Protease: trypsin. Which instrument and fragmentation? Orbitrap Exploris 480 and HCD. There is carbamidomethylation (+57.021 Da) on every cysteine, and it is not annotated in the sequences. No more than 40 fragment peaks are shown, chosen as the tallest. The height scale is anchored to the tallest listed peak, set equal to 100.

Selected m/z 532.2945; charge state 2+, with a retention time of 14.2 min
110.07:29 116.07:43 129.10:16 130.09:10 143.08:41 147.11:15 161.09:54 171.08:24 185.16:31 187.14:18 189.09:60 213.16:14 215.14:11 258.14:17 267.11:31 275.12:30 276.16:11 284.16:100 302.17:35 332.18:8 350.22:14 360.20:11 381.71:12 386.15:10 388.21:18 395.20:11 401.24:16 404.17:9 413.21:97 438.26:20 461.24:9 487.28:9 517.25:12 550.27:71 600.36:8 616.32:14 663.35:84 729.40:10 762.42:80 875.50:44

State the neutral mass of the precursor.
First m/z − 1.00728, then × 2: 1062.574 Da.

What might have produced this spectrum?
STLVIHHEK
P(correct): 99%

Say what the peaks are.
y1 147.11
y2 276.16
y3 413.21
y4 550.27
y5 663.35
y5^2+ 332.18
y6 762.42
y6^2+ 381.71
y7 875.50
y7^2+ 438.26
b2 189.09
b3 302.17
b4 401.24
y1-H2O 129.10
y1-NH3 130.09
y2-H2O 258.14
y3-H2O 395.20
b2-H2O 171.08
b3-H2O 284.16
a2 161.09
internal-LV-CO 185.16
internal-TL-CO 187.14
internal-LV 213.16
internal-TL 215.14
internal-HE 267.11
internal-HH 275.12
internal-VIH 350.22
internal-HHE-H2O 386.15
internal-IHH 388.21
internal-HHE 404.17
internal-VIHH 487.28
internal-IHHE 517.25
H immonium 110.07